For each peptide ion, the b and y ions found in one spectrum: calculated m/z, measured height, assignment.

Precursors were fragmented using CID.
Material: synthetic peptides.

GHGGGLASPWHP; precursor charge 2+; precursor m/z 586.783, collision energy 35
195.088 11 b2
240.122 1 b6 2+
252.109 3 b3
253.130 3 y2
309.131 2 b4
319.156 1 b8 2+
366.152 1 b5
367.683 1 b9 2+
439.209 1 y3
460.722 1 b10 2+
461.233 3 y9 2+
479.236 13 b6
489.743 1 y10 2+
529.252 100 b11 2+
536.262 16 y4
550.273 13 b7
558.273 3 y11 2+
623.294 12 y5
637.305 15 b8
694.331 14 y6
734.358 1 b9
807.415 3 y7
864.436 5 y8
920.437 13 b10
921.458 11 y9
978.479 37 y10
1057.496 5 b11

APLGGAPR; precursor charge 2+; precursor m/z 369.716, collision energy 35
169.097 25 b2
175.119 1 y1
200.619 1 y4 2+
229.130 1 y5 2+
272.172 4 y2
282.181 21 b3
285.672 22 y6 2+
334.198 100 y7 2+
339.203 11 b4
343.209 3 y3
396.224 2 b5
400.230 24 y4
457.252 82 y5
467.261 2 b6
564.314 1 b7
570.336 55 y6
667.389 1 y7

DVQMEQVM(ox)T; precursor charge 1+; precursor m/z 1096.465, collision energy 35
343.161 2 b3
366.169 1 y3
474.202 3 b4
494.228 5 y4
603.244 10 b5
623.271 4 y5
731.303 20 b6
754.311 6 y6
830.371 100 b7
882.370 10 y7
977.407 73 b8
981.438 5 y8

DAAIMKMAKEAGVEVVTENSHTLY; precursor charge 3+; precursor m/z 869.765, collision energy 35
258.108 7 b3
267.140 1 y4 2+
295.165 2 y2
371.193 13 b4
381.188 1 b7 2+
396.213 2 y3
432.198 1 y7 2+
482.722 1 y8 2+
502.233 7 b5
532.256 1 y9 2+
533.272 5 y4
545.275 2 b10 2+
580.794 3 b11 2+
581.791 3 y10 2+
609.305 2 b12 2+
620.304 4 y5
630.328 5 b6
646.312 4 y11 2+
658.839 6 b13 2+
723.360 14 b14 2+
724.357 19 y13 2+
734.347 14 y6
759.875 14 y14 2+
761.368 12 b7
772.894 100 b15 2+
822.428 33 b16 2+
824.397 10 y15 2+
832.406 26 b8
863.389 1 y7
872.952 3 b17 2+
888.444 6 y16 2+
937.474 14 b18 2+
960.501 6 b9
964.437 42 y8
989.483 9 y18 2+
994.495 11 b19 2+
1038.011 4 b20 2+
1053.530 8 y19 2+
1063.505 34 y9
1089.543 6 b10
1106.541 17 b21 2+
1119.051 3 y20 2+
1157.064 9 b22 2+
1160.580 6 b11
1162.574 16 y10
1175.593 9 y21 2+
1217.602 3 b12
1246.630 1 y23 2+
1291.616 10 y11
1316.670 4 b13
1390.685 2 y12
1445.713 1 b14
1447.706 3 y13
1518.743 1 y14
1544.781 1 b15
1643.849 1 b16
1647.786 1 y15
1744.897 1 b17
1775.881 1 y16
1846.918 1 y17
1873.940 1 b18

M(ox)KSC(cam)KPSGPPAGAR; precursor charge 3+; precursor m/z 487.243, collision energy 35
138.572 1 b2 2+
152.092 1 y3 2+
175.119 4 y1
182.088 1 b3 2+
187.611 1 y4 2+
236.137 5 y5 2+
246.156 2 y2
262.104 1 b4 2+
276.138 20 b2
284.664 38 y6 2+
303.178 6 y3
313.174 3 y7 2+
326.151 2 b5 2+
356.690 1 y8 2+
363.170 7 b3
374.215 13 y4
374.678 13 b6 2+
405.217 55 y9 2+
418.194 12 b7 2+
446.704 10 b8 2+
469.264 23 y10 2+
471.267 89 y5
495.231 2 b9 2+
523.200 7 b4
543.757 4 b10 2+
549.280 17 y11 2+
568.320 41 y6
592.796 100 y12 2+
607.786 4 b12 2+
625.342 30 y7
643.305 6 b13 2+
651.295 21 b5
656.843 17 y13 2+
712.374 17 y8
748.348 2 b6
809.426 42 y9
835.380 1 b7
892.402 7 b8
937.521 1 y10
1097.552 1 y11
1184.584 1 y12

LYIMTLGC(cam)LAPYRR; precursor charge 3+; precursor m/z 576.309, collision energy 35
175.119 1 y1
277.155 14 b2
296.172 1 y4 2+
331.690 1 y5 2+
388.232 1 y6 2+
390.239 4 b3
468.248 1 y7 2+
494.283 1 y3
496.758 9 y8 2+
521.279 1 b4
553.300 5 y9 2+
603.824 13 y10 2+
622.327 1 b5
662.373 1 y5
669.344 30 y11 2+
725.887 100 y12 2+
735.411 2 b6
775.457 1 y6
792.432 1 b7
807.418 6 y13 2+
952.463 1 b8
992.509 1 y8
1065.547 1 b9
1136.584 1 b10

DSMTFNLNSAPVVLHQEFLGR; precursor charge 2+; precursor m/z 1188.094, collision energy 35
334.107 1 b3
345.224 1 y3
435.154 1 b4
492.293 5 y4
582.223 1 b5
599.341 1 y10 2+
621.336 4 y5
647.867 2 y11 2+
683.385 1 y12 2+
696.266 1 b6
726.902 1 y13 2+
749.394 10 y6
783.923 1 y14 2+
809.350 6 b7
813.901 1 b15 2+
840.465 3 y15 2+
886.453 33 y7
897.487 4 y16 2+
923.393 1 b8
942.451 1 b17 2+
971.021 6 y17 2+
999.537 36 y8
1010.425 2 b9
1015.986 1 b18 2+
1021.545 6 y18 2+
1072.528 1 b19 2+
1081.462 5 b10
1087.065 2 y19 2+
1098.605 21 y9
1101.038 1 b20 2+
1130.581 29 y20 2+
1197.674 3 y10
1277.583 3 b12
1294.727 100 y11
1365.764 22 y12
1376.651 1 b13
1452.796 21 y13
1489.736 1 b14
1566.839 25 y14
1626.794 6 b15
1679.923 6 y15
1754.853 3 b16
1793.966 5 y16
1883.896 2 b17
1941.034 1 y17

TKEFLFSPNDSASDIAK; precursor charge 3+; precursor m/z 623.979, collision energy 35
180.100 1 b3 2+
218.150 2 y2
230.150 4 b2
267.150 1 y5 2+
302.669 1 y6 2+
310.176 2 b5 2+
331.234 4 y3
346.185 1 y7 2+
359.193 3 b3
383.710 3 b6 2+
403.698 1 y8 2+
427.226 4 b7 2+
446.261 3 y4
460.720 2 y9 2+
475.753 1 b8 2+
506.261 13 b4
532.774 3 b9 2+
533.293 20 y5
590.288 13 b10 2+
604.330 20 y6
619.345 1 b5
626.296 1 y12 2+
669.322 6 b12 2+
682.838 20 y13 2+
691.362 23 y7
712.838 1 b13 2+
756.372 7 y14 2+
766.413 100 b6
770.352 3 b14 2+
806.389 18 y8
820.894 15 y15 2+
826.894 2 b15 2+
853.445 55 b7
862.412 3 b16 2+
884.941 5 y16 2+
920.432 8 y9
950.498 2 b8
1017.485 15 y10
1064.541 1 b9
1104.517 8 y11
1179.568 1 b10
1251.585 1 y12
1266.600 1 b11
1337.637 1 b12
1364.669 1 y13
1424.669 1 b13
1539.696 1 b14

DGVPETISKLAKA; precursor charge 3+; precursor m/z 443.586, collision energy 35
145.097 1 y3 2+
173.056 2 b2
218.150 1 y2
272.124 10 b3
289.187 1 y3
309.203 1 y6 2+
365.745 1 y7 2+
369.177 1 b4
402.271 1 y4
416.269 9 y8 2+
464.243 1 b9 2+
480.790 1 y9 2+
498.219 1 b5
520.785 2 b10 2+
529.316 100 y10 2+
556.303 1 b11 2+
578.850 3 y11 2+
599.267 1 b6
607.361 2 y12 2+
617.398 1 y6
620.351 2 b12 2+
712.351 1 b7
730.482 1 y7
799.383 1 b8
831.530 1 y8
927.478 1 b9
960.572 1 y9
1040.562 1 b10
1057.625 1 y10
1111.599 1 b11